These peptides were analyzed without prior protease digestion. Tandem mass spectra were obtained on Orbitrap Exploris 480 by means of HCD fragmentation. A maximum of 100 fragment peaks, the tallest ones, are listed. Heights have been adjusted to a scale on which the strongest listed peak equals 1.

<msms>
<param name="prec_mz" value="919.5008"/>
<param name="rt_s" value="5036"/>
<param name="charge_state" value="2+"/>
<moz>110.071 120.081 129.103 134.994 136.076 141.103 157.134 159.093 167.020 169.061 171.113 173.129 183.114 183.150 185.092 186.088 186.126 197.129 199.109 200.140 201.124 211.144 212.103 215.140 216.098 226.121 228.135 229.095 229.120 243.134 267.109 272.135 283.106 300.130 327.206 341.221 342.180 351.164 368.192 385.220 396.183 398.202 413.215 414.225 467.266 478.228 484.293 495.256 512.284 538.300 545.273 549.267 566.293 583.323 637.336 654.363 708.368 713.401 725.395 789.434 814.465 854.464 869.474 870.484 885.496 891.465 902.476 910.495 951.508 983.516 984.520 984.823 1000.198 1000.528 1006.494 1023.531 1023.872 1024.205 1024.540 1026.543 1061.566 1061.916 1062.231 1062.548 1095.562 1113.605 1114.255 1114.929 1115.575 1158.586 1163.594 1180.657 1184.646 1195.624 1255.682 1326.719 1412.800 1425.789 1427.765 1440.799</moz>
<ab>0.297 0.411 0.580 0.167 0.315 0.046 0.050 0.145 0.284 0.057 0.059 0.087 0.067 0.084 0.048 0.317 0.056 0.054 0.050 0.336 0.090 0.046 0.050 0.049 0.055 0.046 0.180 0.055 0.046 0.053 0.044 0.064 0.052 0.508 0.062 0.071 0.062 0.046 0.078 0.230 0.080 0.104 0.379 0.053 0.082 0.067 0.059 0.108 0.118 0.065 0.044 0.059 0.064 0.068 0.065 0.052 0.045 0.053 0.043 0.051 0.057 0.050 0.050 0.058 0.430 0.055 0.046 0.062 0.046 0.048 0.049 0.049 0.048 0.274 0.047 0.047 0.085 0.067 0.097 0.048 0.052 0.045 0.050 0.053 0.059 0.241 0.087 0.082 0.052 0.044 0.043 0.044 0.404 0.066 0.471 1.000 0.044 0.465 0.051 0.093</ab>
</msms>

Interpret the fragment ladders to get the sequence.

The precursor ion at m/z 919.5008 carries charge 2+, so its neutral mass is 1836.987 Da.

We read the y series from the C-terminus, starting from water plus a proton (19.018):
y(n) 398.202: +379.184 = a stretch of undetermined residues
y(n) 545.273: +147.071 = F
y(n) 814.465: +269.192 = a gap that fits L/I + R (order open)
y(n) 885.496: +71.031 = A
y(n) 1000.528: +115.032 = D
y(n) 1113.605: +113.077 = L/I
y(n) 1184.646: +71.041 = A
y(n) 1255.682: +71.036 = A
y(n) 1326.719: +71.037 = A
y(n) 1425.789: +99.070 = V
From the final y ion to the whole peptide (MH+): 412.21 = a stretch of undetermined residues

We read the b series from the N-terminus, starting from a proton (1.007):
b2 186.088: +185.081 = a gap that fits A + N, or G + Q (order open)
b3 300.130: +114.042 = N
b4 413.215: +113.085 = L/I
b5 512.284: +99.069 = V
b6 583.323: +71.039 = A
b7 654.363: +71.040 = A
b8 725.395: +71.032 = A
b(n) 1024.540: +299.145 = a gap that fits L/I + W (order open)
b(n) 1180.657: +156.117 = R
b(n) 1440.799: +260.142 = a gap that fits F + L/I (order open)
Remaining mass between the last b ion and MH+ - H2O: 379.18 = a stretch of undetermined residues

Between the cleavages of b 1180.657 and y 545.273, by the precursor mass: 113.07 = L/I

These singly charged ions give only part of the sequence: <185.081>NLVAAALDARLF<379.184>. Any L could be I.

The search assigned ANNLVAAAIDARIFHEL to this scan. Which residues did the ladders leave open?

- AN: calculated 185.080, observed 185.081
- HEL: calculated 379.186, observed 379.184
The peptide's calculated mass is 1836.985 Da.

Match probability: 99%
Assignments: y12 (1326.719); b3 (300.130); y11 (1255.682); y13 (1425.789); y7 (885.496); immonium F (120.081); y10 (1184.646); b4 (413.215); NL-28 internal (200.140); b2 (186.088); immonium H (110.071); y8 (1000.528); y9 (1113.605); a4 (385.220); NL internal (228.135); b5 (512.284); b5-17 (495.256); y3 (398.202); b11 (1024.540); b14 (1440.799); ID-28 internal (201.124); b6 (583.323); b7-17 (637.336); b6-17 (566.293); a3 (272.135); NNL internal (342.180); NLV internal (327.206); precursor-18^2 (910.495); VA internal (171.113); b2-17 (169.061); y6 (814.465); NN internal (229.095); y13^2 (713.401); y2-18 (243.134); b7 (654.363); b3-17 (283.106); b15^2 (789.434); ID internal (229.120); b8-17 (708.368); HE internal (267.109); b12 (1180.657); a14 (1412.800); y4 (545.273); b8 (725.395)